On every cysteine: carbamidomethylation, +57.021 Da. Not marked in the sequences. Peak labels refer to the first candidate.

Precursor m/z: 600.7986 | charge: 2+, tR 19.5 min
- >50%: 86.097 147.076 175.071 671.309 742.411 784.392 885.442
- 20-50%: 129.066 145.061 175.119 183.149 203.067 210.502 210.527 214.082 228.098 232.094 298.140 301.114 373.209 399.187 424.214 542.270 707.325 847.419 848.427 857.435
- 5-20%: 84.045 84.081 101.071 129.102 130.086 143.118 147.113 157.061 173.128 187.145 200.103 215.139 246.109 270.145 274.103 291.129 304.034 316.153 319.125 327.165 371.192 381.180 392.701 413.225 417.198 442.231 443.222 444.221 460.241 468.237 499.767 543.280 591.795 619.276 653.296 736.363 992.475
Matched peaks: 175.12 y1+, 413.23 y3+, 542.27 y4+, 671.31 y5+, 784.39 y6+, 392.70 y6++, 885.44 y7+, 443.22 y7++, 499.77 y8++, 543.28 y9++, 203.07 b2+, 316.15 b3+, 417.20 b4+, 653.30 y5-H2O+, 298.14 b3-H2O+, 399.19 b4-H2O+, 175.07 a2+, 591.80 precursor-H2O++, 187.15 internal LT-CO, 215.14 internal LT, 84.05 Imm-E-H2O, 86.10 Imm-L/I
Best candidate: DSLTLEETHR, 99%
Modifications: none | Formula: C49H81N15O20 | Calculated monoisotopic mass: 1199.5782 Da | Backbone bonds with an ion: 8 of 9 | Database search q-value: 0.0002 | Protein match: Tryptophan--tRNA ligase, cytoplasmic (TGME49_288360, A0A125YPR4) | Precursor neutral mass: 1199.583 Da

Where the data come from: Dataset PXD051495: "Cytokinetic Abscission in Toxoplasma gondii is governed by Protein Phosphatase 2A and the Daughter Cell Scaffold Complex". The analysed material came from Toxoplasma gondii. Cleaved with trypsin. Run on Q Exactive HF.